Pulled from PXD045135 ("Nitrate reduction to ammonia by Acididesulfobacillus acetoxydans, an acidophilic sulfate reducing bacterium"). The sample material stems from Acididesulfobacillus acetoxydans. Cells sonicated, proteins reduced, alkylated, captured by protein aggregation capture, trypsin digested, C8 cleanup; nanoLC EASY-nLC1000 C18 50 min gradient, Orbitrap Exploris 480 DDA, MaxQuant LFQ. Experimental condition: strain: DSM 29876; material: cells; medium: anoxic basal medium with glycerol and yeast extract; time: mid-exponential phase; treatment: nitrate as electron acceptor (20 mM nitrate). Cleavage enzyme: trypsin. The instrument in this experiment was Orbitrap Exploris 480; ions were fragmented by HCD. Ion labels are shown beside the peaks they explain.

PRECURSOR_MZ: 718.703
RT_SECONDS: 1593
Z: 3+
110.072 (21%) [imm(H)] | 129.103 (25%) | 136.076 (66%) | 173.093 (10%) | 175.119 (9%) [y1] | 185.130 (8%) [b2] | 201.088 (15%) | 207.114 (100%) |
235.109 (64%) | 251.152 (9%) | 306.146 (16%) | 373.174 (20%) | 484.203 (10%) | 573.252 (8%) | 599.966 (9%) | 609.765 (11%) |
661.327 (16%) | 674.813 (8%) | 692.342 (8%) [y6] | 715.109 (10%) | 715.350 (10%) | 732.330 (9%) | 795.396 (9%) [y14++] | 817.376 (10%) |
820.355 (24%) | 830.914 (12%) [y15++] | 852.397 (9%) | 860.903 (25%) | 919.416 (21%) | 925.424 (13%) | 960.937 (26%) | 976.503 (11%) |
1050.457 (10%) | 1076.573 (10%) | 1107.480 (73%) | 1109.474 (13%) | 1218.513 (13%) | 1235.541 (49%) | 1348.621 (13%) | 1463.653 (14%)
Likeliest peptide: ALATHALSIFGDHQDVMATR (confidence 90%)
PTMs: none | Chemical formula: C93H148N28O29S | Backbone bonds with an ion: 5 of 19 | Source protein: Pyruvate:ferredoxin oxidoreductase (DEACI_1060, A0A8S0XVN2) | Location: 115-134 | Taxon: Acididesulfobacillus acetoxydans | Observed mass: 2153.087 Da | Stretches of unproven order: A1-L2, A3-H5, L7-Q14, D15-T19